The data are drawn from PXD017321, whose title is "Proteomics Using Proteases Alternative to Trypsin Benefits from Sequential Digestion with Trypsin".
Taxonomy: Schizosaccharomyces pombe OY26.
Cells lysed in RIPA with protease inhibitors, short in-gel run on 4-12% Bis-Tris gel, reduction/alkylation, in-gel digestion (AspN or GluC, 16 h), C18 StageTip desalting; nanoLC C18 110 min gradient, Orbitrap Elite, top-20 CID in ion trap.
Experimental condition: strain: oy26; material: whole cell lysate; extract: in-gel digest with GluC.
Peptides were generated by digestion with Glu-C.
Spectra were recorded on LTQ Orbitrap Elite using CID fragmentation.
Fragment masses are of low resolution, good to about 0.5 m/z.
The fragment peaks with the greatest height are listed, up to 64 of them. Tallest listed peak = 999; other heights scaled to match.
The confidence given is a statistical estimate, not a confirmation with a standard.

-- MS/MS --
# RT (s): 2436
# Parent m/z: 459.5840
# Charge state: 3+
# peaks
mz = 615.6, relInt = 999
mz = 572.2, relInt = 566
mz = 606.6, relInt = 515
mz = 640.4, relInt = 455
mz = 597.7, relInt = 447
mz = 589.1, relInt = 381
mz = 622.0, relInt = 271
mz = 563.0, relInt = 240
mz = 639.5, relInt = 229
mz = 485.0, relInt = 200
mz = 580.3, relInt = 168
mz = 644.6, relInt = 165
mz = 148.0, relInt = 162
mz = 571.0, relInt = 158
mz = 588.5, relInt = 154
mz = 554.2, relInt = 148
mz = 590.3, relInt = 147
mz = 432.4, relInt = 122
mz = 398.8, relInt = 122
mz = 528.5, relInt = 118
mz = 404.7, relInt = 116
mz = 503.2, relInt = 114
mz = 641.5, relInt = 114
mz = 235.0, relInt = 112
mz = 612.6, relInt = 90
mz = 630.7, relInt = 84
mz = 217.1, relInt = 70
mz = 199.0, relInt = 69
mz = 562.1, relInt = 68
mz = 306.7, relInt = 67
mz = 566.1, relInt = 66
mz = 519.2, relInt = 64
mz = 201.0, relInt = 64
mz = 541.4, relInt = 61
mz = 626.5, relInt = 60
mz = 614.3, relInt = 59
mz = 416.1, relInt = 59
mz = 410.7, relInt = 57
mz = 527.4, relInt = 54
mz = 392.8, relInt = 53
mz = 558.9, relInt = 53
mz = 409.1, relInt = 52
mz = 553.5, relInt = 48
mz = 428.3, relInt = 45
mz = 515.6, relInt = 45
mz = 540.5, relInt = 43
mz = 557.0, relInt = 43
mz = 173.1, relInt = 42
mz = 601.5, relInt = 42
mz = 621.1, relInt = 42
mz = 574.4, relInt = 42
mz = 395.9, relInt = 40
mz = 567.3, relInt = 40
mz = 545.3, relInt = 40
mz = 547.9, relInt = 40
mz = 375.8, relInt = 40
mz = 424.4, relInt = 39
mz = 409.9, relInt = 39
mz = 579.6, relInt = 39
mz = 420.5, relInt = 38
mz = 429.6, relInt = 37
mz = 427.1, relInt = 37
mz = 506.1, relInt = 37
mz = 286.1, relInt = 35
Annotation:
mz,ion
148.0,y1
235.0,y2
409.1,y4
589.1,y11^2+
639.5,y12^2+
201.0,b2
428.3,b4
527.4,b5
640.4,b6
485.0,b9^2+
528.5,b10^2+
572.2,b11^2+
615.6,b12^2+
563.0,b11-H2O^2+
606.6,b12-H2O^2+
173.1,a2
641.5,b6 13C
Ranked matches: {"VTARVIKAESSSE": 0.99}
Chemical formula: C57H101N17O22
Precursor mass error: -0.4 ppm
Explained intensity: 53%
Neutral mass: 1375.730 Da
Residues whose order the peaks leave open: A3-R4, K7-E9